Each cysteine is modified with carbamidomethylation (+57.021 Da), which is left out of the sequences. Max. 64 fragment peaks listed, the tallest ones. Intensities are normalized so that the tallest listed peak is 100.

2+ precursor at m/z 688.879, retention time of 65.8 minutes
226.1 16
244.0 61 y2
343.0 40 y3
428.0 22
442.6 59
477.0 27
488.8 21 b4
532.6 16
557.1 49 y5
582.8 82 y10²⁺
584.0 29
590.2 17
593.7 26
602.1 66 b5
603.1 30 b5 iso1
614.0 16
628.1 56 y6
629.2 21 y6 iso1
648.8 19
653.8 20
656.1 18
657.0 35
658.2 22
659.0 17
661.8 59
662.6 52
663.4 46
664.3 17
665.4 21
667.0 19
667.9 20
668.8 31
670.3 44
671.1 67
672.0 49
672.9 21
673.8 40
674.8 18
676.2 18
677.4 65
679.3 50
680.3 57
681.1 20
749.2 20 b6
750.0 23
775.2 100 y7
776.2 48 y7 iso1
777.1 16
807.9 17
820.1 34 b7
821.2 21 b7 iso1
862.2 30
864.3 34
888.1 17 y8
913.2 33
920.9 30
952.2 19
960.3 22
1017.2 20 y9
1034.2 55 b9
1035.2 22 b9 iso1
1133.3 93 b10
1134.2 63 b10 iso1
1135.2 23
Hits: {"IVM[Oxidation]ELFADVVPK": "99%"}
Modifications: oxidation on M3
Monoisotopic mass: 1375.7421 Da
Share of listed intensity explained: 41%
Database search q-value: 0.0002
Order taken from the database: I1-V2, D8-V9, P11-K12

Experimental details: Digestion of the proteins employed trypsin. Fragmentation: CID. Fragment masses are of low resolution, good to about 0.5 m/z.